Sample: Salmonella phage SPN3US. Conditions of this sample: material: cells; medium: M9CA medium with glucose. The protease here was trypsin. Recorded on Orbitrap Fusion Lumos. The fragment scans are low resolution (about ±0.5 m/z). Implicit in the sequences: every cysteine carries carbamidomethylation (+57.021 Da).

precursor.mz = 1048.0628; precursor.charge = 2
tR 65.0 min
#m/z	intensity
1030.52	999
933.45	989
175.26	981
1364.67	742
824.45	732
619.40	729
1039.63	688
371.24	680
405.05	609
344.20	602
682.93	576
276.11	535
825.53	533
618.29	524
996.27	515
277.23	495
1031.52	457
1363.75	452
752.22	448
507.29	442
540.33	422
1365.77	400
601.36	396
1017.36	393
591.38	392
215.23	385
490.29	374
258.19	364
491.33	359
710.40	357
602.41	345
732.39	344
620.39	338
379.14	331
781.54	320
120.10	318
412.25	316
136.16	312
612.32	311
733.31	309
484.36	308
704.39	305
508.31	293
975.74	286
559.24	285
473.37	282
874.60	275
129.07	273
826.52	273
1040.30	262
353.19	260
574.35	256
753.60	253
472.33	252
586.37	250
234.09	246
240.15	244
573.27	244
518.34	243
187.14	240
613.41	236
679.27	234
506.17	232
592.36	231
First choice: LTFQQ[Deamidated]LPGTGVKPDQLHSK [65%] or LTFQ[Deamidated]QLPGTGVKPDQLHSK [25%]
The doubt is over which residue is modified.
Measured neutral mass: 2094.111 Da
Peaks accounted for for the leading candidate: y7 = 824.45; b5 = 619.40; y3 = 371.24; b3-H2O = 344.20; y13 = 1363.75; b5-H2O = 601.36; b2 = 215.23; b4 = 490.29; b6 = 732.39; b5+i = 620.39; F immonium = 120.10; y5 = 612.32; y4 = 484.36; b4-NH3 = 473.37; y1-H2O = 129.07; y3-H2O = 353.19; b4-H2O = 472.33; y2 = 234.09; a2 = 187.14